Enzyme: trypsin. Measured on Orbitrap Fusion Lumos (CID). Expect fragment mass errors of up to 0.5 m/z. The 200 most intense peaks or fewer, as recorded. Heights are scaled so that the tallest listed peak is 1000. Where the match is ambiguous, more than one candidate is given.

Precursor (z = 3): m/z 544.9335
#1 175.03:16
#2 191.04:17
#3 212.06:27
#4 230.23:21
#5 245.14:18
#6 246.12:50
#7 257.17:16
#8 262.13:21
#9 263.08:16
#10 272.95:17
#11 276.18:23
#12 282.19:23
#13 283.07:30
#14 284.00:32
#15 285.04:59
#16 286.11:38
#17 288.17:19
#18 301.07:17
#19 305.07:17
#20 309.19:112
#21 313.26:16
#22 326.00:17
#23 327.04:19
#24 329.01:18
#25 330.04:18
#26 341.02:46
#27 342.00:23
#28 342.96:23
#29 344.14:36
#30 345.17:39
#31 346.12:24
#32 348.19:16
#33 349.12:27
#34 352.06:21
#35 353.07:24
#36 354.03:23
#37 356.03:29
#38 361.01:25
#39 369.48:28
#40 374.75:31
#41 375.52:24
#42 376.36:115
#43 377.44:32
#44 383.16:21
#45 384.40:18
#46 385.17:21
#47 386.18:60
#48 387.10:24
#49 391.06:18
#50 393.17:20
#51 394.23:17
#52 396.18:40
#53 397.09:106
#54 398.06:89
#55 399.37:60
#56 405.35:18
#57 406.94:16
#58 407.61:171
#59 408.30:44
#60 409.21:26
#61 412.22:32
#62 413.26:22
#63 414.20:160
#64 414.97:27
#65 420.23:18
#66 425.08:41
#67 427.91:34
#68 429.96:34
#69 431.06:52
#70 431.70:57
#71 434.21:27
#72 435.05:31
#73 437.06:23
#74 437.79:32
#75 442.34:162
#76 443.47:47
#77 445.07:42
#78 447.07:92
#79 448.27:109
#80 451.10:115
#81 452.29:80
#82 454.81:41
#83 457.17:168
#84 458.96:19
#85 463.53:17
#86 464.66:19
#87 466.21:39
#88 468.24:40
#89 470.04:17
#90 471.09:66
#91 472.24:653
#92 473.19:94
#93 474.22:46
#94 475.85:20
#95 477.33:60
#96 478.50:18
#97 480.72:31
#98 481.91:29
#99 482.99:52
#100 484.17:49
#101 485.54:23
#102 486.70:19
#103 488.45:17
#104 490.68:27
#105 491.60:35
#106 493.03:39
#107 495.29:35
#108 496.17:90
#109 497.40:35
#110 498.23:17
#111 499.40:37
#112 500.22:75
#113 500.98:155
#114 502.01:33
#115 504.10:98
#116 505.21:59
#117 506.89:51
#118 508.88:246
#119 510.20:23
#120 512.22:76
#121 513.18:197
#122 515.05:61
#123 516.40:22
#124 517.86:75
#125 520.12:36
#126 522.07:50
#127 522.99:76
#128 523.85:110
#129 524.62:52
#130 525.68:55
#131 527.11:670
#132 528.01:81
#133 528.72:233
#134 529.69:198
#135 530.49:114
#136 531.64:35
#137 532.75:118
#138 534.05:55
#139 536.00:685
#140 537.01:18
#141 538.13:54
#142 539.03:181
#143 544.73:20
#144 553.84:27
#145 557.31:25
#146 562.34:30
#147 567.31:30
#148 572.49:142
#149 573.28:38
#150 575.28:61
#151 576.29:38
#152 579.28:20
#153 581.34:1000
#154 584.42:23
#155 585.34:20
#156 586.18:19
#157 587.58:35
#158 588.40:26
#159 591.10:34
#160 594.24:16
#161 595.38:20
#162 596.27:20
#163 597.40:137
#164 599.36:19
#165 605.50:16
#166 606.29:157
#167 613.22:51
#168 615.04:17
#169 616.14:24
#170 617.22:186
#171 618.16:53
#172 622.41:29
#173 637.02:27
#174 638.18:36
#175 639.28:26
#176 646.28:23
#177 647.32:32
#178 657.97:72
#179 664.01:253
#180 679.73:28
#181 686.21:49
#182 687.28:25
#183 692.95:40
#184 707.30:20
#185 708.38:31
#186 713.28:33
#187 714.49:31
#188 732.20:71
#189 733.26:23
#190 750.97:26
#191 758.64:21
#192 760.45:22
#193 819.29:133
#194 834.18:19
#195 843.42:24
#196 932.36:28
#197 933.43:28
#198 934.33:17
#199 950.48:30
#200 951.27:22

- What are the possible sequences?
  NK[+229.1629]PNMSDPEESR
Confidence in the match: fairly confident, 95%

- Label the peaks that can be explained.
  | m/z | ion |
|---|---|
| 581.34 | y10++ |
| 472.24 | b2+ |
| 508.88 | b7++ |
| 617.22 | y5+ |
| 539.03 | parent-H2O+++ |
| 407.61 | b5++ |
| 442.34 | b6-H2O++ |
| 819.29 | y7+ |
| 532.75 | y9++ |
| 451.10 | b6++ |
| 309.19 | y5++ |
| 523.85 | y9-H2O++ |
| 473.19 | b2+ isotope |
| 618.16 | y5+ isotope |
| 262.13 | y2+ |

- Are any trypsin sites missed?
  None.

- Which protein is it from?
  Condensin complex subunit 1 (NCAPD2, Q15021), residues 598 to 609.